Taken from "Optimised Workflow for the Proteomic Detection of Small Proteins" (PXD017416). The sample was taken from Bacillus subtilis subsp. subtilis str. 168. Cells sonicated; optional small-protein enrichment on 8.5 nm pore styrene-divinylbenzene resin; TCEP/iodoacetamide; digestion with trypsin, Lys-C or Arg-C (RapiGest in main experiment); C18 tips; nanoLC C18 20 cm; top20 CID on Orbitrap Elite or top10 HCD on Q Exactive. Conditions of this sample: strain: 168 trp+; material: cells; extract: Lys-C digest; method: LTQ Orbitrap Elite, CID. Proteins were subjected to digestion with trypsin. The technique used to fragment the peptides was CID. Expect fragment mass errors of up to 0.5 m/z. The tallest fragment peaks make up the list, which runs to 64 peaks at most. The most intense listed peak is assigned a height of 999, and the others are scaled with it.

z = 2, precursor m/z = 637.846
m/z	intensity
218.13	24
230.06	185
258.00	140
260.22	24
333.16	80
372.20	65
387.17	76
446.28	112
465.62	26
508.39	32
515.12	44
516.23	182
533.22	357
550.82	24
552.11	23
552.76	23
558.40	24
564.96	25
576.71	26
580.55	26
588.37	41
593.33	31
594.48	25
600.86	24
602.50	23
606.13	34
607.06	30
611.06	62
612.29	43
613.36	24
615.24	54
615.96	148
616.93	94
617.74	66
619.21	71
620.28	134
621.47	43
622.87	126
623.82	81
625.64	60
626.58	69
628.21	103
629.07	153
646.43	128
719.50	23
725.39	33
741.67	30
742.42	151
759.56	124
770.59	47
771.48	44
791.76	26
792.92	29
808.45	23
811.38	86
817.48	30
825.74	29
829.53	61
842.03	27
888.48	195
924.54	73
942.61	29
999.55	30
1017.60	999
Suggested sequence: [+57.0215]-TVEELISLDAK (more likely than not, 75%)
Annotated peaks: 218.13: y2; 230.06: a2; 258.00: b2; 333.16: y3; 387.17: b3; 446.28: y4; 516.23: b4; 533.22: y5; 629.07: p-H2O(2+); 646.43: y6; 742.42: b6; 759.56: y7; 811.38: b7-H2O; 829.53: b7; 888.48: y8; 924.54: b8-H2O; 942.61: b8; 999.55: y9-H2O; 1017.60: y9